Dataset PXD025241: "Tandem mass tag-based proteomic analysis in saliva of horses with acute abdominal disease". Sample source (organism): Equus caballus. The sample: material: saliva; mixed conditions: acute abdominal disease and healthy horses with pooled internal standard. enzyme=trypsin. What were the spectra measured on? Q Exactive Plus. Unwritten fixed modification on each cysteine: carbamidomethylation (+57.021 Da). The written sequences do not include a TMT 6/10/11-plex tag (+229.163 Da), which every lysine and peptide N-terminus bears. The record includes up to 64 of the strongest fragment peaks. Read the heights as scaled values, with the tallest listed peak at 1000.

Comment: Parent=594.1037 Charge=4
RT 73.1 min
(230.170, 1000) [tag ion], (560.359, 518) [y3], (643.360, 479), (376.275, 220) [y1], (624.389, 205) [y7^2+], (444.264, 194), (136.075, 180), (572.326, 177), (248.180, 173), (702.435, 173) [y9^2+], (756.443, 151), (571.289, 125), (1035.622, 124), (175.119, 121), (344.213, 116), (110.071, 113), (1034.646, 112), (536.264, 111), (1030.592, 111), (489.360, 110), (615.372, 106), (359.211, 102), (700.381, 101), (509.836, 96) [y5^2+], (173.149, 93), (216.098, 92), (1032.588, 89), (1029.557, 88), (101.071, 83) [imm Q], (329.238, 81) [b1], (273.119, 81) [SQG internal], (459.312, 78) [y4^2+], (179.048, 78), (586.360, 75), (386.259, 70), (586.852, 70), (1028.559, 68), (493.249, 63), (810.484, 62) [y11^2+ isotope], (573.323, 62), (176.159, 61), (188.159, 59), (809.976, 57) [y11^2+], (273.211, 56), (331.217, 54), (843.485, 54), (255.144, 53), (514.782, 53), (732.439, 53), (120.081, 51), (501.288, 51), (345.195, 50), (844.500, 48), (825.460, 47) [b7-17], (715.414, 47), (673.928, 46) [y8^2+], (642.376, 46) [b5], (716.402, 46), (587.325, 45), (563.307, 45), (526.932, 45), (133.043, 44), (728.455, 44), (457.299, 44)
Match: VNGAAISQGVQTTKPSK
Estimated probability: 0.90
Chemical formula: C95[13C]12H184N25[15N]3O31
Monoisotopic mass: 2372.3996 Da
Cleavages seen: 10 of 16
Source protein: Immmunoglobulin lambda light chain variable region (IGL, A0A0A1E6L5)
Observed mass: 2372.386 Da